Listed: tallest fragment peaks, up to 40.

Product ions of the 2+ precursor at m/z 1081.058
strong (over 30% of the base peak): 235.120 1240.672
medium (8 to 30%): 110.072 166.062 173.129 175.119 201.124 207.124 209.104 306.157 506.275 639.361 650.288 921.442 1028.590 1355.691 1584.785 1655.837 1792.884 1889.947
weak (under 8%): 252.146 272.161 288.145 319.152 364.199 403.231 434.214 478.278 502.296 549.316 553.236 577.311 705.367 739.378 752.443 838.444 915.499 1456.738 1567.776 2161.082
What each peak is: {"y1 +R": 175.119, "y3 +VE": 403.231, "y4 +V": 502.296, "y5 +H": 639.361, "y6 +L": 752.443, "y7 +Y": 915.499, "y8 +L": 1028.590, "y10 +PD": 1240.672, "y11 +D": 1355.691, "y12 +T": 1456.738, "y13 +Q": 1584.785, "y14 +A": 1655.837, "y15 +H": 1792.884, "y16 +P": 1889.947, "b2 +SL": 201.124, "b3 +A": 272.161, "b5 +PH": 506.275, "b6 +A": 577.311, "b7 +Q": 705.367, "b9 +TD": 921.442, "y13-NH3": 1567.776, "a2": 173.129, "a5": 478.278, "a6": 549.316, "internal PH-CO": 207.124, "internal HA": 209.104, "internal PH": 235.120, "internal APH": 306.157, "internal PHAQ": 434.214, "internal PHAQTD": 650.288, "internal PDLYLH": 739.378, "H immonium": 110.072}
Best hit: SLAPHAQTDPDLYLHVVER
Match confidence: very high, 99%
Chemical formula: C96H149N27O30; Monoisotopic mass: 2160.0964 Da; Intensity explained: 93%; Backbone bonds with an ion: 15 of 18; Protein match: 4-hydroxybutyryl-CoA dehydratase/vinylacetyl-CoA-Delta-isomerase (HMPREF9195_01869, A0AA87NQI7); Location: 158-176; Order not fixed by the main ion series: S1-L2, P10-D11, V17-E18

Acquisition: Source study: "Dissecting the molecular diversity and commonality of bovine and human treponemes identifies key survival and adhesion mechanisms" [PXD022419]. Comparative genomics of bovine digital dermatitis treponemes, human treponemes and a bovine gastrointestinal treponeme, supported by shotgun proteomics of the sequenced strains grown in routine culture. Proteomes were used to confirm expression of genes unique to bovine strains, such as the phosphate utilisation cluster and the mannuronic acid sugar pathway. The digesting enzyme was trypsin. The instrument used was Q Exactive.